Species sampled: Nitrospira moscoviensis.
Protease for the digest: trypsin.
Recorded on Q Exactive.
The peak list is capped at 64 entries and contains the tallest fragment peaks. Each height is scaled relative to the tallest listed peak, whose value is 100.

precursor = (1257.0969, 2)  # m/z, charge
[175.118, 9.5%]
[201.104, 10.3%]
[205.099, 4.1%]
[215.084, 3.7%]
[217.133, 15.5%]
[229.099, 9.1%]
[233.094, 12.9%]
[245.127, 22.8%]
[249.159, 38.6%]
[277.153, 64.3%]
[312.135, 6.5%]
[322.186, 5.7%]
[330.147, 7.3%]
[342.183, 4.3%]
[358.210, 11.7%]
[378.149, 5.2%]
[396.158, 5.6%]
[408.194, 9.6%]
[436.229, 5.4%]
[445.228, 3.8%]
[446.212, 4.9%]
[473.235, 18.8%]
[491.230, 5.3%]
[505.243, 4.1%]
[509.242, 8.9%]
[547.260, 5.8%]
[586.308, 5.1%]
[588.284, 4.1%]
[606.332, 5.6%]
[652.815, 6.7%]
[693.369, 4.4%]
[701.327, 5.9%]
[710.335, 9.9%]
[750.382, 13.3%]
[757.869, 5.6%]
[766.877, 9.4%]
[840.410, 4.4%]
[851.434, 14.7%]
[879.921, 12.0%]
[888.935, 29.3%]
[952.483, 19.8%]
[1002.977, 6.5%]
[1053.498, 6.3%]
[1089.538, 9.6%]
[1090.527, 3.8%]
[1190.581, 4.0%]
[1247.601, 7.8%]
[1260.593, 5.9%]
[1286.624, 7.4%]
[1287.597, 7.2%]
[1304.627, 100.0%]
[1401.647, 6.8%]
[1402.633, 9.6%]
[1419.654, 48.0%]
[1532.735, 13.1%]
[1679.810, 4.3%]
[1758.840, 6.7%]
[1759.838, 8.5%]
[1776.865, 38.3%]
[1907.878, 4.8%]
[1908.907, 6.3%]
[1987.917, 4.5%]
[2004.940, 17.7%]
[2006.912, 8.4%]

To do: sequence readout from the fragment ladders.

Since the precursor at m/z 1257.0969 has charge 2+, its neutral mass is 2512.179 Da.

y series read C-terminus first; origin at water plus a proton (19.018):
y1 175.118: +156.100 = R
y2 322.186: +147.068 = F
y3 436.229: +114.043 = N
y5 606.332: +170.103 = a gap (could be A + V, or G + L/I, in either order)
y6 693.369: +87.037 = S
y7 750.382: +57.013 = G
y8 851.434: +101.052 = T
y9 952.483: +101.049 = T
y10 1089.538: +137.055 = H
y11 1190.581: +101.043 = T
y12 1247.601: +57.020 = G
y13 1304.627: +57.026 = G
y14 1419.654: +115.027 = maybe D
y15 1532.735: +113.081 = L/I
y16 1679.810: +147.075 = F
y17 1776.865: +97.055 = P
y19 2004.940: +228.075 = a gap (could be M + P, or N + N, in either order)
What is left from the last y ion to MH+: 508.25 = a gap (residues unknown)

Beginning at a proton (1.007), read the b ions from the N-terminus:
b2 277.153: +276.146 = a gap (could be L/I + Y, in either order)
b3 408.194: +131.041 = M
b4 509.242: +101.048 = T
b? 1907.878: +1398.636 = a gap (residues unknown)

That gives [276.146 Da]MT[228.075 Da]PFL[115.027 Da]GGTHTTGS[170.103 Da]NFR; these steps do not settle the rest. Read L as L or I.

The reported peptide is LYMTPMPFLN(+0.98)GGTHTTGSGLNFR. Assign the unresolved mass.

- LY: calculated 276.147, observed 276.146
- PM: calculated 228.093, observed 228.075
- N(+0.98): calculated 115.027, observed 115.027
- GL: calculated 170.106, observed 170.103
Calculated mass 2512.188 Da; observed 2512.179 Da.

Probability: 0.99
Fragment assignments:
| m/z | ion |
|---|---|
| 175.118 | y1 |
| 201.104 | int(PM-28) |
| 205.099 | int(MT-28) |
| 215.084 | int(MT-18) |
| 217.133 | int(PF-28) |
| 229.099 | int(PM) |
| 233.094 | int(MT) |
| 245.127 | int(PF) |
| 249.159 | a2 |
| 277.153 | b2 |
| 312.135 | int(MTP-18) |
| 322.186 | y2 |
| 330.147 | int(MTP) |
| 358.210 | int(PFL) |
| 378.149 | int(YMT-18) |
| 396.158 | int(YMT) |
| 408.194 | b3 |
| 436.229 | y3 |
| 473.235 | int(PFLN(+0.98)) |
| 491.230 | b4-18 |
| 509.242 | b4 |
| 588.284 | b5-18 |
| 606.332 | y5 |
| 652.815 | y13^2 |
| 693.369 | y6 |
| 701.327 | y14-18^2 |
| 710.335 | y14^2 |
| 750.382 | y7 |
| 757.869 | y15-18^2 |
| 766.877 | y15^2 |
| 840.410 | y16^2 |
| 851.434 | y8 |
| 879.921 | y17-18^2 |
| 888.935 | y17^2 |
| 952.483 | y9 |
| 1002.977 | y19^2 |
| 1053.498 | y20^2 |
| 1089.538 | y10 |
| 1190.581 | y11 |
| 1247.601 | y12 |
| 1286.624 | y13-18 |
| 1287.597 | y13-17 |
| 1304.627 | y13 |
| 1401.647 | y14-18 |
| 1402.633 | y14-17 |
| 1419.654 | y14 |
| 1532.735 | y15 |
| 1679.810 | y16 |
| 1758.840 | y17-18 |
| 1759.838 | y17-17 |
| 1776.865 | y17 |
| 1907.878 | b18 |
| 1987.917 | y19-17 |
| 2004.940 | y19 |